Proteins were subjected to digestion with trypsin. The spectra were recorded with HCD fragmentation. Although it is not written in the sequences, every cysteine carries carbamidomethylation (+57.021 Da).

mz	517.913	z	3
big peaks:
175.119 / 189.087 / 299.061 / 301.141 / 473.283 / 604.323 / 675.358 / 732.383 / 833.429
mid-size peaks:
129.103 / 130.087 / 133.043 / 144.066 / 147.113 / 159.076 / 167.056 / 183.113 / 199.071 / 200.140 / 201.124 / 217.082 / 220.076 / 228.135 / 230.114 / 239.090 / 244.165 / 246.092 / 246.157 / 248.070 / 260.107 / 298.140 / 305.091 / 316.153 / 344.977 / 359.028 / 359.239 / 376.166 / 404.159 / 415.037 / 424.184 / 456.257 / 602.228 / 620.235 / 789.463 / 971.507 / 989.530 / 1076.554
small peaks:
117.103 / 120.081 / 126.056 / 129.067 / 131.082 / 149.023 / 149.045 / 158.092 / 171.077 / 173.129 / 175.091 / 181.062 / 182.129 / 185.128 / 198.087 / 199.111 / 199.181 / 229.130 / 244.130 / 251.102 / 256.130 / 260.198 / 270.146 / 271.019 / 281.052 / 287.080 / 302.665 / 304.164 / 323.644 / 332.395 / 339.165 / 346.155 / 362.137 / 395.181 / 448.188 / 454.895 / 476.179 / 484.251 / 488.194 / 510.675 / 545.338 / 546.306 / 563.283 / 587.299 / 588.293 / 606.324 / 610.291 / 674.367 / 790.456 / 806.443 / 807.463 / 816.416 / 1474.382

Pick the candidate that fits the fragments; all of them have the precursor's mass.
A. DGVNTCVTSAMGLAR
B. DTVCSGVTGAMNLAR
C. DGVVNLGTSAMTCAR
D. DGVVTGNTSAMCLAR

Answer: B
Matched b and y ions by option: 3 for A, 15 for B, 2 for C and 3 for D.

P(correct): 99%
Peak annotations: y(1) = 175.12, y(2) = 246.16, y(3) = 359.24, y(4) = 473.28, y(5) = 604.32, y(5)++ = 302.67, y(6) = 675.36, y(7) = 732.38, y(8) = 833.43, y(10) = 989.53, y(11) = 1076.55, b(2) = 217.08, b(3) = 316.15, b(4) = 476.18, b(6) = 620.24, y(1)-NH3 = 158.09, y(2)-NH3 = 229.13, y(4)-NH3 = 456.26, y(5)-NH3 = 587.30, y(10)-H2O = 971.51, b(2)-H2O = 199.07, b(3)-H2O = 298.14, b(6)-H2O = 602.23, a(2) = 189.09, a(4) = 448.19, internal-GA = 129.07, internal-TG-CO = 131.08, internal-TG = 159.08, internal-TV-CO = 173.13, internal-TV-H2O = 183.11, internal-LA = 185.13, internal-NL-CO = 200.14, internal-TV = 201.12, internal-CS-CO = 220.08, internal-NL = 228.14, internal-TGA = 230.11, internal-SGV = 244.13, internal-MN = 246.09, internal-CS = 248.07, internal-VC = 260.11, internal-CSG-H2O = 287.08, internal-CSG = 305.09, internal-VCSG = 404.16, C(cam) immonium = 133.04